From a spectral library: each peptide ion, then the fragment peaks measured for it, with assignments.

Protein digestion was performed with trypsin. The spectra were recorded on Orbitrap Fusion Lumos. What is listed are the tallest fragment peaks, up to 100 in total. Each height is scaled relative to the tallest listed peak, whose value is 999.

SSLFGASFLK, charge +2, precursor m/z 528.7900
101.070 11 internal GA-CO
102.055 31
110.071 24
120.080 185 imm F
129.066 42 internal GA
129.102 63 y(1)-H2O
130.086 29 y(1)-NH3
136.076 26
147.076 118 a(2)
147.112 83 y(1)
157.060 39 b(2)-H2O
169.134 15
173.128 59 internal SL-CO
175.071 124 b(2)
175.119 39
183.112 10 internal SL-H2O
195.087 13
197.128 28
201.123 37 internal SL
205.097 22 internal FG
216.098 34 internal GAS
217.133 36
225.124 12
233.165 134 internal LF-CO
235.109 31 internal SF
242.150 45
242.186 12 y(2)-H2O
245.129 32
260.197 115 y(2)
261.160 52 internal LF
268.166 11
270.145 305 b(3)-H2O
276.135 19 internal FGA
288.155 61 b(3)
292.131 12
306.146 15 internal ASF
315.177 11
317.161 31
318.182 21 internal LFG
332.193 38
335.172 33
345.156 99
348.192 19 internal SLF
363.166 78 internal FGAS
382.208 13
387.203 21
389.217 14 internal LFGA
403.231 23
407.264 78 y(3)
413.219 11
415.233 26
421.188 28
430.244 11
431.234 30
441.239 12
447.205 11
448.256 51
458.239 41
464.232 19
465.215 20
476.251 68
482.242 51
492.226 40
494.297 110 y(4)
500.323 27
510.235 41
518.255 24
534.270 27
548.730 12
560.288 14
563.319 19
565.334 80 y(5)
578.298 25
587.309 12
589.294 13
595.326 46
605.312 39
622.356 788 y(6)
657.345 19
659.355 19
664.376 35
713.888 13
731.410 13
732.413 22
751.412 30 y(7)-H2O
761.431 32
769.424 999 y(7)
882.507 216 y(8)
969.542 32 y(9)
1005.592 11
1094.472 30
1114.449 43
1205.504 64
1206.487 11
1223.519 25
1233.496 21
1251.509 38
1304.572 30
Match confidence: 99%

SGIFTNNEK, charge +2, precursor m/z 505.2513
104.052 18
110.070 35
120.080 142 imm F
129.101 117 y(1)-H2O
130.085 41 y(1)-NH3
136.075 68
143.117 56
145.060 56 b(2)
147.112 111 y(1)
167.055 18
171.113 17
175.118 55
183.148 17
199.180 91
200.138 50
201.123 21
213.123 17
215.138 22
216.097 43
221.128 25
227.175 17
228.134 67
229.093 38
230.149 41 a(3)
233.122 31
233.164 67
240.134 26 b(3)-H2O
244.092 21
245.168 71
249.123 25
258.144 152 b(3)
261.158 23
263.105 41
266.159 18
272.171 19
276.155 45 y(2)
278.153 85
284.171 36
300.062 16
330.141 23 internal TNN
355.160 22
358.135 34 internal NNE
359.176 29
373.171 54 y(3)-NH3
390.198 112 y(3)
418.995 28
426.662 21
448.213 61
459.187 47
470.187 21
476.183 20
477.209 35 internal FTNN
487.215 76 y(4)-NH3
487.322 120
488.251 31 b(5)-H2O
496.699 16
497.310 23
541.171 22
571.229 25
578.268 20
587.279 23 y(5)-H2O
588.260 66 y(5)-NH3
589.241 27
597.115 20
601.112 27
605.289 413 y(5)
606.278 110
615.276 28
634.281 18
637.293 19
654.354 21
717.323 29 b(7)-NH3
718.311 18
727.329 26
734.344 121 b(7)
735.337 121 y(6)-NH3
748.369 44
752.358 999 y(6)
765.385 33
768.352 18
783.399 144
798.370 66
836.293 57
847.428 22 y(7)-H2O
853.303 94
865.441 43 y(7)
881.467 22
895.424 24
896.317 41
896.470 31
914.336 139
922.461 30 y(8)
931.360 96
949.371 491
950.355 69
956.356 36
971.456 18
974.369 131
991.396 250
1009.409 582
Match confidence: 99%

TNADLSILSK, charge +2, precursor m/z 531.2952
110.071 84
113.034 68
119.081 35
120.081 187
129.066 282
129.102 132 y(1)-H2O
130.086 57 y(1)-NH3
131.118 38
136.076 65
141.066 40
147.113 171 y(1)
158.092 101 internal NA-CO
172.072 88
173.129 57 internal LS-CO
175.119 90
177.102 40
181.061 122
181.097 193
183.149 52
186.088 120 internal NA
188.103 117 a(2)
197.128 83
198.088 100 b(2)-H2O
199.071 181 b(2)-NH3
201.124 180 internal LS
211.145 60
216.098 817 b(2)
216.135 99 y(2)-H2O
224.104 54
226.083 39
229.119 44 internal DL
234.145 546 y(2)
242.114 234
242.150 89
252.100 64
260.124 52
269.125 82 b(3)-H2O
270.109 143 b(3)-NH3
276.167 96
287.136 151 b(3)
288.204 52
294.181 54
296.198 159 internal LSI-H2O
298.141 82 internal DLS-H2O
300.156 63 internal ADL
301.116 43 internal NAD
313.152 163
314.208 145 internal LSI
316.151 104 internal DLS
329.219 45 y(3)-H2O
339.131 51
341.145 169
347.230 610 y(3)
361.220 79
367.125 71
369.177 287
383.229 52
385.137 249 b(4)-NH3
387.188 141 internal ADLS
397.170 48
401.240 58 internal SILS
402.162 53 b(4)
411.225 151
423.198 36
429.235 92 internal DLSI
454.267 42
460.314 219 y(4)
466.196 53
472.275 56
474.304 91
475.243 36
482.261 220
500.273 160
547.346 641 y(5)
565.261 38
567.244 49
571.358 549
579.281 50
606.282 44
642.421 48 y(6)-H2O
660.432 704 y(6)
680.329 39
706.413 59
775.458 651 y(7)
819.498 108
828.481 48 y(8)-H2O
846.495 999 y(8)
856.477 111
864.402 47
926.487 100
943.511 131 y(9)-NH3
956.494 180
960.538 117 y(9)
963.468 60
1000.516 130
1016.524 131
1043.557 59
1378.732 77
1479.780 91
1495.775 62
Match confidence: 99%